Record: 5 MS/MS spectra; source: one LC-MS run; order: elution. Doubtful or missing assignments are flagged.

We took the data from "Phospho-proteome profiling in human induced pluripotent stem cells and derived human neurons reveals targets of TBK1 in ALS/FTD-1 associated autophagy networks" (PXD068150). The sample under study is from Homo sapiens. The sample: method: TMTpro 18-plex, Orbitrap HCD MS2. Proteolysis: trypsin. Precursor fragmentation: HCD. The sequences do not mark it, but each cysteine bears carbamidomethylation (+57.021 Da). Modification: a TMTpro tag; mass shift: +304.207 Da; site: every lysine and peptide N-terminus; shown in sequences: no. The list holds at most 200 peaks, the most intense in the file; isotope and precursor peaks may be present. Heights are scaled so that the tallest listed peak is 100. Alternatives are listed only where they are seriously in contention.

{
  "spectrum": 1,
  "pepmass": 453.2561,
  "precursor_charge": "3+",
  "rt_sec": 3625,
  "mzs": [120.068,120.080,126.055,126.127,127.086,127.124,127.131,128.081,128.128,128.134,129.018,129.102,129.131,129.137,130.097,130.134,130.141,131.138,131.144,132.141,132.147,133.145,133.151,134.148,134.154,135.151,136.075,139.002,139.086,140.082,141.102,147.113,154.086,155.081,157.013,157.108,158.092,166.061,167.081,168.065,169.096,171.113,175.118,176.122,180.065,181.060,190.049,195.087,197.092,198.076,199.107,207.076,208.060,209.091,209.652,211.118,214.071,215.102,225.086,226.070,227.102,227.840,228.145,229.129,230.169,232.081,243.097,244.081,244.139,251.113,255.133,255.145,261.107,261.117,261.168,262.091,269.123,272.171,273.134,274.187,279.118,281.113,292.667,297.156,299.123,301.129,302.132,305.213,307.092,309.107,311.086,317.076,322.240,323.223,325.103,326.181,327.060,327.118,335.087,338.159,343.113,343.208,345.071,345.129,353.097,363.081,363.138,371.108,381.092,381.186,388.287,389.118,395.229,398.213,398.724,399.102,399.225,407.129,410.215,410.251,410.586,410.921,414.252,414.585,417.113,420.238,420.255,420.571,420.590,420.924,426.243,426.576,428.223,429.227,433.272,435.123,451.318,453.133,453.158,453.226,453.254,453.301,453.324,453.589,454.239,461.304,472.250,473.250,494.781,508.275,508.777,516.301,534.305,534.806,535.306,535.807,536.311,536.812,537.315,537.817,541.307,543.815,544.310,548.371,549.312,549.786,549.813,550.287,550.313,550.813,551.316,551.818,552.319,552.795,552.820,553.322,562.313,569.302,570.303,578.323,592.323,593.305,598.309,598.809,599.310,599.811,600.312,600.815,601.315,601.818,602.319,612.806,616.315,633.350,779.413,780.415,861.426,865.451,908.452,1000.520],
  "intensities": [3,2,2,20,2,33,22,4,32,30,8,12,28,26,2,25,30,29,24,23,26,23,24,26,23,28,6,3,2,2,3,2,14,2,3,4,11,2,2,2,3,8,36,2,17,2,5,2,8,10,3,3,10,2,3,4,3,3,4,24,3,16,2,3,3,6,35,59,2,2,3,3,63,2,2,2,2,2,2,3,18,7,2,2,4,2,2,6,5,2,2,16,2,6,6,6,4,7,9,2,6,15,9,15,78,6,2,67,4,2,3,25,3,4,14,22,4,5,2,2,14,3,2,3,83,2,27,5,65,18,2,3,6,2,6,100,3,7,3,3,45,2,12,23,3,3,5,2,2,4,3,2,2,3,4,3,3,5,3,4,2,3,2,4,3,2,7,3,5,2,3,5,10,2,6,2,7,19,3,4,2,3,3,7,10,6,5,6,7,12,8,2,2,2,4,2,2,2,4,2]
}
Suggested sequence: QEARPEPAR
Certainty: 0.90
Calculated monoisotopic mass: 1356.7435 Da
Precursor mass error: +2.2 ppm
Share of listed intensity explained: 35%
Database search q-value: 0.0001
Assignments: 175.118 = y1+ | 343.208 = y3+ | 472.250 = y4+ | 569.302 = y5+ | 398.724 = y7++ | 433.272 = b1+ | 562.313 = b2+ | 633.350 = b3+ | 395.229 = b4++ | 508.275 = b6++ | 592.323 = b8++ | 157.108 = y1-H2O+ | 158.092 = y1-NH3+ | 228.145 = y2-H2O+ | 229.129 = y2-NH3+ | 326.181 = y3-NH3+ | 454.239 = y4-H2O+ | 779.413 = y7-NH3+ | 908.452 = y8-NH3+ | 453.254 = precursor+++ | 305.213 = tag ion | 126.127 = reporter | 127.124 = reporter | 127.131 = reporter | 128.128 = reporter | 128.134 = reporter | 129.131 = reporter | 129.137 = reporter | 130.134 = reporter | 130.141 = reporter | 131.138 = reporter | 131.144 = reporter | 132.141 = reporter | 132.147 = reporter | 133.145 = reporter | 133.151 = reporter | 134.148 = reporter | 134.154 = reporter | 135.151 = reporter | 176.122 = y1+ 13C | 399.225 = y7++ 13C | 453.589 = precursor+++ 13C | 473.250 = y4+ 13C | 508.777 = b6++ 13C | 570.303 = y5+ 13C | 780.415 = y7-NH3+ 13C

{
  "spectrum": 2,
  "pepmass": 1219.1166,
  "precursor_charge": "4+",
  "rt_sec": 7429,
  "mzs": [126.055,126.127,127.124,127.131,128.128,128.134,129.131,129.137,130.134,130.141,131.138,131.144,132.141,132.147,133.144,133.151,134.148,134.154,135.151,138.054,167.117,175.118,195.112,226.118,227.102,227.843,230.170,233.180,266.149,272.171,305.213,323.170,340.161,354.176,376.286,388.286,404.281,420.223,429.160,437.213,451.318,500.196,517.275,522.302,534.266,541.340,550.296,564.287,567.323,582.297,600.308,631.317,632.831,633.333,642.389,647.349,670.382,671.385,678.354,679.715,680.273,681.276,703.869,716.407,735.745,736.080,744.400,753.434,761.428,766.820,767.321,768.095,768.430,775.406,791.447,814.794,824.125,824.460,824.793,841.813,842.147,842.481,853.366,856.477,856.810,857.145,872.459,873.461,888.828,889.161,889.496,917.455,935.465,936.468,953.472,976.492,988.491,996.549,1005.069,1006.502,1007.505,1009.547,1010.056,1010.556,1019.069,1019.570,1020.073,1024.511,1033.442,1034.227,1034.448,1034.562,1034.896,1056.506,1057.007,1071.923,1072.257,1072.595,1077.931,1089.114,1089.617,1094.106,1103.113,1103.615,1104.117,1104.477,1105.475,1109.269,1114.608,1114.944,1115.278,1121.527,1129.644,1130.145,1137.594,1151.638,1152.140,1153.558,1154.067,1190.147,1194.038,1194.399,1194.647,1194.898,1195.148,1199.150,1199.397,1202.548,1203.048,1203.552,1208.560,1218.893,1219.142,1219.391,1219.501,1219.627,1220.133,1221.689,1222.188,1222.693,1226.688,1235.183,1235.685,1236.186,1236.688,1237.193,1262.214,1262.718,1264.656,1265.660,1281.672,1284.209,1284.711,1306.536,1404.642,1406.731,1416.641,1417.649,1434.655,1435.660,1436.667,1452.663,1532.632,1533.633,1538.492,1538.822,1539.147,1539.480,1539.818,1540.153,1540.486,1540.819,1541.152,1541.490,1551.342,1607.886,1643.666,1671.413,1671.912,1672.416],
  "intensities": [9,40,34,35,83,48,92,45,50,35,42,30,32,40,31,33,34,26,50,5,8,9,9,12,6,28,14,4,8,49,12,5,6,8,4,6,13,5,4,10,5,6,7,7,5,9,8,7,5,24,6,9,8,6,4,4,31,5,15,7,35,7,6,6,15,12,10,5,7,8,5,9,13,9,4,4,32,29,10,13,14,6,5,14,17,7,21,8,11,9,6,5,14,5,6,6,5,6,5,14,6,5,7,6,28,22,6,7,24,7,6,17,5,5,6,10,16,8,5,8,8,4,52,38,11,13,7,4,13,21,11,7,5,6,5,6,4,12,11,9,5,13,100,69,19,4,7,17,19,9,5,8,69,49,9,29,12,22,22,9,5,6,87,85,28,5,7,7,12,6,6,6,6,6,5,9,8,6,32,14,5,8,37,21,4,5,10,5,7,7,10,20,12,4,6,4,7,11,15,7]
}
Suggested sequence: VHEPPREDAAPTKPAPPAPPPPQNLQPESDAPQQPGSS[+79.9663]PR
Certainty: 0.90
Not ruled out: VHEPPREDAAPTKPAPPAPPPPQNLQPESDAPQQPGS[+79.9663]SPR 0.10
Same sequence; the site is what is uncertain.
Calculated monoisotopic mass: 4872.4482 Da
Precursor mass error: -2.2 ppm
Share of listed intensity explained: 71%
Assignments (best match): 175.118 = y1+ | 272.171 = y2+ | 680.273 = y6+ | 1033.442 = y9+ | 1104.477 = y10+ | 1306.536 = y12+ | 1532.632 = y14+ | 766.820 = y14++ | 1202.548 = y22++ | 404.281 = b1+ | 541.340 = b2+ | 670.382 = b3+ | 1264.656 = b8+ | 632.831 = b8++ | 1406.731 = b10+ | 703.869 = b10++ | 1019.069 = b13++ | 679.715 = b13+++ | 1103.113 = b15++ | 735.745 = b15+++ | 1151.638 = b16++ | 768.095 = b16+++ | 1235.685 = b18++ | 824.125 = b18+++ | 1284.209 = b19++ | 856.477 = b19+++ | 888.828 = b20+++ | 1034.227 = b24+++ | 1071.923 = b25+++ | 1671.413 = b26++ | 1114.608 = b26+++ | 582.297 = y6-H3PO4+ | 935.465 = y9-H3PO4+ | 1006.502 = y10-H3PO4+ | 1121.527 = y11-H3PO4+ | 1208.560 = y12-H3PO4+ | 1434.655 = y14-H3PO4+ | 1643.666 = y15-NH3+ | 1056.506 = y20-H3PO4++ | 1153.558 = y22-H3PO4++ | 1194.038 = y22-NH3++ | 1010.056 = b13-H2O++ | 1094.106 = b15-H2O++ | 1226.688 = b18-H2O++ | 376.286 = a1+ | 642.389 = a3+ | 167.117 = internal PP-CO | 195.112 = internal PP | 226.118 = internal PQ | 227.102 = internal EP | 266.149 = internal PAP | 323.170 = internal PPQ | 340.161 = internal PQN | 354.176 = internal PQQ | 420.223 = internal PPPQ | 429.160 = internal PESD | 437.213 = internal PPQN | 500.196 = internal PESDA | 517.275 = internal PPPPQ | 534.266 = internal PPPQN | 550.296 = internal PPQNL | 631.317 = internal PPPPQN | 647.349 = internal PPPQNL | 678.354 = internal PPQNLQ | 305.213 = tag ion | 126.127 = reporter | 127.124 = reporter | 127.131 = reporter | 128.128 = reporter | 128.134 = reporter | 129.131 = reporter | 129.137 = reporter | 130.134 = reporter | 130.141 = reporter | 131.138 = reporter | 131.144 = reporter | 132.141 = reporter | 132.147 = reporter | 133.144 = reporter | 133.151 = reporter | 134.148 = reporter | 134.154 = reporter | 135.151 = reporter | 633.333 = b8++ 13C | 671.385 = b3+ 13C | 681.276 = y6+ 13C | 736.080 = b15+++ 13C | 767.321 = y14++ 13C | 768.430 = b16+++ 13C | 824.460 = b18+++ 13C | 824.793 = b18+++ 13C2 | 856.810 = b19+++ 13C | 857.145 = b19+++ 13C2 | 889.161 = b20+++ 13C | 889.496 = b20+++ 13C2 | 936.468 = y9-H3PO4+ 13C | 1007.505 = y10-H3PO4+ 13C | 1010.556 = b13-H2O++ 13C | 1019.570 = b13++ 13C | 1020.073 = b13++ 13C2 | 1034.448 = y9+ 13C | 1034.562 = b24+++ 13C | 1034.896 = b24+++ 13C2 | 1057.007 = y20-H3PO4++ 13C | 1072.257 = b25+++ 13C | 1072.595 = b25+++ 13C2 | 1103.615 = b15++ 13C | 1104.117 = b15++ 13C2 | 1105.475 = y10+ 13C | 1114.944 = b26+++ 13C | 1115.278 = b26+++ 13C2 | 1152.140 = b16++ 13C | 1154.067 = y22-H3PO4++ 13C | 1203.048 = y22++ 13C | 1203.552 = y22++ 13C2 | 1236.186 = b18++ 13C | 1236.688 = b18++ 13C2 | 1237.193 = b18++ 13C3 | 1265.660 = b8+ 13C | 1284.711 = b19++ 13C | 1435.660 = y14-H3PO4+ 13C | 1436.667 = y14-H3PO4+ 13C2 | 1533.633 = y14+ 13C | 1671.912 = b26++ 13C | 1672.416 = b26++ 13C2

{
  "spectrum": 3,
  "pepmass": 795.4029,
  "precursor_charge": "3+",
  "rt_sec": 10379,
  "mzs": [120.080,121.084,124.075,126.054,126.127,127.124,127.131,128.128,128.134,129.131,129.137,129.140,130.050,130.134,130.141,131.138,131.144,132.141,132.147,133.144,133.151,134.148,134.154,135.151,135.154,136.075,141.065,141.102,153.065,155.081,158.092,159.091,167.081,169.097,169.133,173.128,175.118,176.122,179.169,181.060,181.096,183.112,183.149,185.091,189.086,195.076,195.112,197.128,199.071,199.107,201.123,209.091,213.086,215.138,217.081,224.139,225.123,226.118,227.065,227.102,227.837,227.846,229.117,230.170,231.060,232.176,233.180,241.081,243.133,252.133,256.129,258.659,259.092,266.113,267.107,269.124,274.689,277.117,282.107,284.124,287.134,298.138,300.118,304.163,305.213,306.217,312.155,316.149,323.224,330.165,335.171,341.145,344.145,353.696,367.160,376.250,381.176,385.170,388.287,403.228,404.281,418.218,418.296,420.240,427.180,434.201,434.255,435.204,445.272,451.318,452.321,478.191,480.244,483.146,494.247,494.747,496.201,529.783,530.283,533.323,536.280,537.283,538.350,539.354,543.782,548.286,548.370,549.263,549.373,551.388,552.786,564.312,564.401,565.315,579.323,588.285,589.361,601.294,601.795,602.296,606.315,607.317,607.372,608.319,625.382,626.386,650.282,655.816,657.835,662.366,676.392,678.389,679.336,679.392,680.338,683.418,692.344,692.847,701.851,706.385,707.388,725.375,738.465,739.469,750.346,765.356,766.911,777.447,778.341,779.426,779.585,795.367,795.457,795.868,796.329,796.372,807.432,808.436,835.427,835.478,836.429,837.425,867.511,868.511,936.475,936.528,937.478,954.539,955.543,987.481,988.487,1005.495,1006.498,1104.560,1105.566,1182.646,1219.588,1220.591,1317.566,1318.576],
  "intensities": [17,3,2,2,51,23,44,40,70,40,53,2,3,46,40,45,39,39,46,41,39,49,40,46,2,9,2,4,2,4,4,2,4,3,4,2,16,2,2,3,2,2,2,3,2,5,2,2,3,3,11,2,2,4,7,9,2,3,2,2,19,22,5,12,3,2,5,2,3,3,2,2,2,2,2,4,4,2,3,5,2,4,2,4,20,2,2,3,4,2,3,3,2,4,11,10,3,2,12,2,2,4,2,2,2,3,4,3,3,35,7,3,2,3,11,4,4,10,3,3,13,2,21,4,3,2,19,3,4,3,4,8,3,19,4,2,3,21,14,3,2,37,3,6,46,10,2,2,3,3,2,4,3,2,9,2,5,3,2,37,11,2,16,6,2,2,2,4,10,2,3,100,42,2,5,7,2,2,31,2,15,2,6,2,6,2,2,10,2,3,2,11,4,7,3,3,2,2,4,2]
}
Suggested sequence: ACAVETS[+79.9663]VDLSEISSK
Certainty: 0.98
Calculated monoisotopic mass: 2383.1839 Da
Precursor mass error: +1.2 ppm
Share of listed intensity explained: 63%
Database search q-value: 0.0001
Assignments: 451.318 = y1+ | 538.350 = y2+ | 625.382 = y3+ | 738.465 = y4+ | 867.511 = y5+ | 434.255 = y5++ | 954.539 = y6+ | 1182.646 = y8+ | 376.250 = b1+ | 536.280 = b2+ | 607.317 = b3+ | 706.385 = b4+ | 835.427 = b5+ | 936.475 = b6+ | 1317.566 = b9+ | 607.372 = y3-H2O+ | 936.528 = y6-H2O+ | 1005.495 = b7-H3PO4+ | 1104.560 = b8-H3PO4+ | 1219.588 = b9-H3PO4+ | 579.323 = a3+ | 678.389 = a4+ | 807.432 = a5+ | 298.138 = internal DLS-H2O | 312.155 = internal VET-H2O | 316.149 = internal DLS | 330.165 = internal VET | 483.146 = internal TS[+79.9663]VD | 305.213 = tag ion | 126.127 = reporter | 127.124 = reporter | 127.131 = reporter | 128.128 = reporter | 128.134 = reporter | 129.131 = reporter | 129.137 = reporter | 129.140 = reporter | 130.134 = reporter | 130.141 = reporter | 131.138 = reporter | 131.144 = reporter | 132.141 = reporter | 132.147 = reporter | 133.144 = reporter | 133.151 = reporter | 134.148 = reporter | 134.154 = reporter | 135.151 = reporter | 135.154 = reporter | 306.217 = tag ion 13C | 452.321 = y1+ 13C | 537.283 = b2+ 13C | 539.354 = y2+ 13C | 608.319 = b3+ 13C | 626.386 = y3+ 13C | 679.392 = a4+ 13C | 707.388 = b4+ 13C | 739.469 = y4+ 13C | 808.436 = a5+ 13C | 836.429 = b5+ 13C | 868.511 = y5+ 13C | 937.478 = b6+ 13C | 955.543 = y6+ 13C | 1006.498 = b7-H3PO4+ 13C | 1105.566 = b8-H3PO4+ 13C | 1220.591 = b9-H3PO4+ 13C | 1318.576 = b9+ 13C

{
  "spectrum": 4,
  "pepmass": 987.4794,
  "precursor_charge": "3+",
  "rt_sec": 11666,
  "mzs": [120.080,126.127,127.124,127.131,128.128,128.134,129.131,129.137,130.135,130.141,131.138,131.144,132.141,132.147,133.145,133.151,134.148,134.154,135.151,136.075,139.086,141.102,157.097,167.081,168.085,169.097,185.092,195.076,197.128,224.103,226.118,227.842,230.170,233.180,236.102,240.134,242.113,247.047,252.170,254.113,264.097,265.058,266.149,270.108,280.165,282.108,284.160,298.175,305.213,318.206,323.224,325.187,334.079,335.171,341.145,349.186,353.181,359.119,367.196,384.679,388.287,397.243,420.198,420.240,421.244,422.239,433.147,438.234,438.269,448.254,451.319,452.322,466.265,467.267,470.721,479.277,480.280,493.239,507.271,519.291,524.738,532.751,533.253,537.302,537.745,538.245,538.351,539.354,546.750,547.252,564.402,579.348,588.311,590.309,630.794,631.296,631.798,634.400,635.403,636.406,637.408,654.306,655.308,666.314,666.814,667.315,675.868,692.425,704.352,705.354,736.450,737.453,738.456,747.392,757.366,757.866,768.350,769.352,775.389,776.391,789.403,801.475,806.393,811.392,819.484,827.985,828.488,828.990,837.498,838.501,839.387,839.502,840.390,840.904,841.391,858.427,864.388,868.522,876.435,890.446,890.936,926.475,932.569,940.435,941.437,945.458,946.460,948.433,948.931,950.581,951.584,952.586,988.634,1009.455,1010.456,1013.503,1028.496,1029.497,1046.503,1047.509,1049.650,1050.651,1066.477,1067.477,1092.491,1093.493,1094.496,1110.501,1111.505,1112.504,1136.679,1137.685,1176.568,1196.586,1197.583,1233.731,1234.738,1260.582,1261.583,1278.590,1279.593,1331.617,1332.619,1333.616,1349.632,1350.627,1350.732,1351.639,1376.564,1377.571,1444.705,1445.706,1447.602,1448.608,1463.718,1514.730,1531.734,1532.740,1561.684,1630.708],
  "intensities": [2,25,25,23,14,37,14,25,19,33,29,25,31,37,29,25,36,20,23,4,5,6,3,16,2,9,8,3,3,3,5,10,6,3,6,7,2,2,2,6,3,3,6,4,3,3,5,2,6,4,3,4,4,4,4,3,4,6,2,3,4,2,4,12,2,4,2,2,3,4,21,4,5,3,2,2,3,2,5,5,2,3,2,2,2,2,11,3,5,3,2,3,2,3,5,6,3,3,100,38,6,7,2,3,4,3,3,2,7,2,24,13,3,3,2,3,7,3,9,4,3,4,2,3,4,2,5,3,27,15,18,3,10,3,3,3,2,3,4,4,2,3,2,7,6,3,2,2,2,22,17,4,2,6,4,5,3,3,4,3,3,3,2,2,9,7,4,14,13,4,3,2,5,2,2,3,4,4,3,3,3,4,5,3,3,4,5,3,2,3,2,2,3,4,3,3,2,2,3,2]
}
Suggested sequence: DSM[+15.9949]NATS[+79.9663]TPAALS[+79.9663]PSVLTTPSK
Certainty: 0.60
Not ruled out: DSM[+15.9949]NATST[+79.9663]PAALS[+79.9663]PSVLTTPSK 0.35
Same sequence; the site is what is uncertain.
Assignments (best match): 451.319 = y1+ | 538.351 = y2+ | 635.403 = y3+ | 318.206 = y3++ | 736.450 = y4+ | 837.498 = y5+ | 950.581 = y6+ | 1049.650 = y7+ | 1136.679 = y8+ | 1233.731 = y9+ | 420.240 = b1+ | 507.271 = b2+ | 654.306 = b3+ | 768.350 = b4+ | 839.387 = b5+ | 940.435 = b6+ | 1376.564 = b10+ | 1447.602 = b11+ | 819.484 = y5-H2O+ | 932.569 = y6-H2O+ | 827.985 = y14-H3PO4++ | 590.309 = b3-CH4SO+ | 704.352 = b4-CH4SO+ | 775.389 = b5-CH4SO+ | 876.435 = b6-CH4SO+ | 1009.455 = b7-H3PO4+ | 1110.501 = b8-H3PO4+ | 1278.590 = b10-H3PO4+ | 1349.632 = b11-H3PO4+ | 479.277 = a2+ | 811.392 = a5+ | 141.102 = internal PA-CO | 157.097 = internal PS-CO | 167.081 = internal PS-H2O | 169.097 = internal PA | 185.092 = internal PS | 240.134 = internal PAA | 247.047 = internal S[+79.9663]P-H2O | 265.058 = internal S[+79.9663]P | 266.149 = internal PSV-H2O | 284.160 = internal PSV | 397.243 = internal PSVL | 305.213 = tag ion | 126.127 = reporter | 127.124 = reporter | 127.131 = reporter | 128.128 = reporter | 128.134 = reporter | 129.131 = reporter | 129.137 = reporter | 130.135 = reporter | 130.141 = reporter | 131.138 = reporter | 131.144 = reporter | 132.141 = reporter | 132.147 = reporter | 133.145 = reporter | 133.151 = reporter | 134.148 = reporter | 134.154 = reporter | 135.151 = reporter | 168.085 = internal PS-H2O 13C | 421.244 = b1+ 13C | 452.322 = y1+ 13C | 539.354 = y2+ 13C | 636.406 = y3+ 13C | 637.408 = y3+ 13C2 | 655.308 = b3+ 13C | 705.354 = b4-CH4SO+ 13C | 737.453 = y4+ 13C | 738.456 = y4+ 13C2 | 769.352 = b4+ 13C | 776.391 = b5-CH4SO+ 13C | 838.501 = y5+ 13C | 839.502 = y5+ 13C2 | 840.390 = b5+ 13C | 841.391 = b5+ 13C2 | 941.437 = b6+ 13C | 951.584 = y6+ 13C | 952.586 = y6+ 13C2 | 1010.456 = b7-H3PO4+ 13C | 1050.651 = y7+ 13C | 1111.505 = b8-H3PO4+ 13C | 1112.504 = b8-H3PO4+ 13C2 | 1137.685 = y8+ 13C | 1234.738 = y9+ 13C | 1279.593 = b10-H3PO4+ 13C | 1350.627 = b11-H3PO4+ 13C | 1351.639 = b11-H3PO4+ 13C2 | 1377.571 = b10+ 13C | 1448.608 = b11+ 13C

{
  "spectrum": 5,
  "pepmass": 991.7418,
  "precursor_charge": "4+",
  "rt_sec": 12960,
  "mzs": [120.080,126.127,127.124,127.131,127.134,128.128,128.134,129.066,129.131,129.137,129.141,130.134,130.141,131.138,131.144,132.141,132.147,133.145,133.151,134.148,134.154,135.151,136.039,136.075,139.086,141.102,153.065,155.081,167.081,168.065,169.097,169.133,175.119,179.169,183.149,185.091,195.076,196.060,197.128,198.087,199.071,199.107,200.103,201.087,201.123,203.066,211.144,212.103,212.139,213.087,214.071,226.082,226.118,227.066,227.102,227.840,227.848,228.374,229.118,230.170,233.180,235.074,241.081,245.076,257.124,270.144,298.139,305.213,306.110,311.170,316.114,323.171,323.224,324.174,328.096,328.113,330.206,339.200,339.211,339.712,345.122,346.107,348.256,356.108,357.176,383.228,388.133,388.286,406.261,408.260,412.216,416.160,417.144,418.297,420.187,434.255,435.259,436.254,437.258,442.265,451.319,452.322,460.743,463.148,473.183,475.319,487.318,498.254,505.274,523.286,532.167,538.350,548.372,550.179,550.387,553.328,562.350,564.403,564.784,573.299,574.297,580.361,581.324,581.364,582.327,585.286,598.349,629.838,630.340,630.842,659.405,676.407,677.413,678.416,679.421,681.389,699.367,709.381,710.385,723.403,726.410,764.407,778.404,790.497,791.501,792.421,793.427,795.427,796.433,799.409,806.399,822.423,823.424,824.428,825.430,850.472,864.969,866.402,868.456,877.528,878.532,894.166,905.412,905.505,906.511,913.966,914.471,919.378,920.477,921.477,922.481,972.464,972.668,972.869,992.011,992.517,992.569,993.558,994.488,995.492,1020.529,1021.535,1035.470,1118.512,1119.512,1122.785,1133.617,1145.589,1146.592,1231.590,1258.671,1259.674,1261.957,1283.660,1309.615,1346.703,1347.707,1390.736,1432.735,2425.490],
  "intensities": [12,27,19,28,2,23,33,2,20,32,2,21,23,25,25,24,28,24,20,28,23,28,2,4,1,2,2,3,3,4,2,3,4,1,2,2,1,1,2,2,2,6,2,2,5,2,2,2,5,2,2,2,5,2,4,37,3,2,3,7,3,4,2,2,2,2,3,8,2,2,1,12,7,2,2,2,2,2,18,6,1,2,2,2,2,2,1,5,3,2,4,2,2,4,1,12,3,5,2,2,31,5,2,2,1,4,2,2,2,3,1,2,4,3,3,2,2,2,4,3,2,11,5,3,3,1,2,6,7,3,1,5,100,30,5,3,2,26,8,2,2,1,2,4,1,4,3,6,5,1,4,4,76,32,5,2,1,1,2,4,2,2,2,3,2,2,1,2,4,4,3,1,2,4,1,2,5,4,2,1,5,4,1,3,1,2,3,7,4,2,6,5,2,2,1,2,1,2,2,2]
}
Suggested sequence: EFQNPPQLSSLS[+79.9663]IDIGAQSM[+15.9949]AEDLDSLPEK
Certainty: 0.40
Not ruled out: EFQNPPQLSSLSIDIGAQS[+79.9663]M[+15.9949]AEDLDSLPEK 0.35; EFQNPPQLSS[+79.9663]LSIDIGAQSM[+15.9949]AEDLDSLPEK 0.05
Same sequence; the site is what is uncertain.
Assignments (best match): 451.319 = y1+ | 580.361 = y2+ | 677.413 = y3+ | 339.211 = y3++ | 790.497 = y4+ | 877.528 = y5+ | 553.328 = y7++ | 434.255 = b1+ | 581.324 = b2+ | 709.381 = b3+ | 823.424 = b4+ | 920.477 = b5+ | 1145.589 = b7+ | 1258.671 = b8+ | 1432.735 = b10+ | 562.350 = y2-H2O+ | 659.405 = y3-H2O+ | 330.206 = y3-H2O++ | 806.399 = b4-NH3+ | 406.261 = a1+ | 681.389 = a3+ | 795.427 = a4+ | 129.066 = internal GA | 183.149 = internal LP-CO | 199.107 = internal PE-CO | 200.103 = internal AQ | 201.087 = internal AE | 201.123 = internal LS | 203.066 = internal DS | 211.144 = internal LP | 212.103 = internal NP | 226.118 = internal PQ | 227.066 = internal ED-H2O | 227.102 = internal PE | 229.118 = internal ID | 235.074 = internal SM[+15.9949] | 245.076 = internal ED | 257.124 = internal GAQ | 306.110 = internal SM[+15.9949]A | 316.114 = internal AED | 323.171 = internal PPQ | 339.200 = internal PQL | 357.176 = internal DIGA | 436.254 = internal PPQL | 463.148 = internal M[+15.9949]AED | 473.183 = internal EDLD | 523.286 = internal PPQLS | 120.080 = Imm-F | 305.213 = tag ion | 126.127 = reporter | 127.124 = reporter | 127.131 = reporter | 127.134 = reporter | 128.128 = reporter | 128.134 = reporter | 129.131 = reporter | 129.137 = reporter | 129.141 = reporter | 130.134 = reporter | 130.141 = reporter | 131.138 = reporter | 131.144 = reporter | 132.141 = reporter | 132.147 = reporter | 133.145 = reporter | 133.151 = reporter | 134.148 = reporter | 134.154 = reporter | 135.151 = reporter | 324.174 = internal PPQ 13C | 339.712 = y3++ 13C | 435.259 = b1+ 13C | 437.258 = internal PPQL 13C | 452.322 = y1+ 13C | 581.364 = y2+ 13C | 582.327 = b2+ 13C | 678.416 = y3+ 13C | 679.421 = y3+ 13C2 | 710.385 = b3+ 13C | 791.501 = y4+ 13C | 796.433 = a4+ 13C | 824.428 = b4+ 13C | 825.430 = b4+ 13C2 | 878.532 = y5+ 13C | 921.477 = b5+ 13C | 922.481 = b5+ 13C2 | 1146.592 = b7+ 13C | 1259.674 = b8+ 13C